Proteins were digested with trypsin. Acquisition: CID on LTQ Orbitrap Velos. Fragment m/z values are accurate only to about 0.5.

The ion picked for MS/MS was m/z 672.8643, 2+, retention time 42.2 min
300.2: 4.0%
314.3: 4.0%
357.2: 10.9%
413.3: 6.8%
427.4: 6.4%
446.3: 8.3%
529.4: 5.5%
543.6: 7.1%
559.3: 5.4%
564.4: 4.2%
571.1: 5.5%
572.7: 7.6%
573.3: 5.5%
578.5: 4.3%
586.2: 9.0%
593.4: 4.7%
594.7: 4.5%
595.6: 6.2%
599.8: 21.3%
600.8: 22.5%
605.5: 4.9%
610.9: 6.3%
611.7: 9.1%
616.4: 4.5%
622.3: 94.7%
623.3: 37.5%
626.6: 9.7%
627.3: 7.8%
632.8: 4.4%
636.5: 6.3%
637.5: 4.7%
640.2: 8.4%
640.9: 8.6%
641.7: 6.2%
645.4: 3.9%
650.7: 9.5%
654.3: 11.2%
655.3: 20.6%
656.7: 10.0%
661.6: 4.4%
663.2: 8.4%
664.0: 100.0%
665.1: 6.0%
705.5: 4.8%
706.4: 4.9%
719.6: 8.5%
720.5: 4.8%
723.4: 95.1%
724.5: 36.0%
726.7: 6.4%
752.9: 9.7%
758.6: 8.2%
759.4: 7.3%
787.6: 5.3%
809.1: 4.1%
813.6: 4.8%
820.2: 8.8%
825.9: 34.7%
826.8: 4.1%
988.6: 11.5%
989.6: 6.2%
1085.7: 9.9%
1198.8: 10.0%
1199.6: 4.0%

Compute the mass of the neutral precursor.
Result 1343.714 Da; calc: (m/z − 1.00728) × 2.

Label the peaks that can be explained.
664.0,prec-H2O^2
723.4,y7
622.3,b6
623.3,b6+i
724.5,y7+i
599.8,b12^2
988.6,y10
357.2,b3 or y3-H2O
1198.8,b12
1085.7,b11
626.6,y6
719.6,b7
989.6,y10+i
529.4,y5
605.5,b6-NH3
706.4,y7-NH3
705.5,y7-H2O
720.5,b7+i
616.4,y12^2
1199.6,b12+i

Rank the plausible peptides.
LSRPPAPPPGDLQ, 99%

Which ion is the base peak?
The m/z 664.0 peak is prec-H2O^2, meaning the whole peptide after loss of water.

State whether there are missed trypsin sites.
Count: 0.

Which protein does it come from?
Transcription factor Gibbin (AHDC1, Q5TGY3), residues 152 to 164.

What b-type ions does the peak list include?
b6, b7, b11 and b12.